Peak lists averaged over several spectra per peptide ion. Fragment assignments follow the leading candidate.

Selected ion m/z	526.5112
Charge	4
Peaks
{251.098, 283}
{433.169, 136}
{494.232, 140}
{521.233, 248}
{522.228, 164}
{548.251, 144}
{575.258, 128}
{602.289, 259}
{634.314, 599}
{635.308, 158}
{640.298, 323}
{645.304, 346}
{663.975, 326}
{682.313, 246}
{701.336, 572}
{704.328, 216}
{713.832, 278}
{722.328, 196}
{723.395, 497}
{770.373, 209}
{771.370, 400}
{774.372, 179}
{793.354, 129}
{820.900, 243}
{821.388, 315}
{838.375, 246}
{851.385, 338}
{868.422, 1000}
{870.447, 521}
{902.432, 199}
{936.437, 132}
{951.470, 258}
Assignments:
521.233: y4
634.314: y5
771.370: y6
868.422: y7
645.304: y10 2+
713.832: y11 2+
770.373: y12 2+
820.900: y13 2+
902.432: y14 2+
640.298: y15 3+
663.975: y16 3+
851.385: y7-NH3
494.232: internal-HLEN
722.328: internal-PHLENM
522.228: y4 isotope
635.308: y5 isotope
821.388: y13 2+ isotope
Leading candidate: LADYTIHHHFPHLENMK - 99%
Modified residues: none
Bond coverage: 11 of 16
Stretches of unproven order: H8-F10, E14-K17

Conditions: Taxon: Zea mays. The experiment used CID for fragmentation.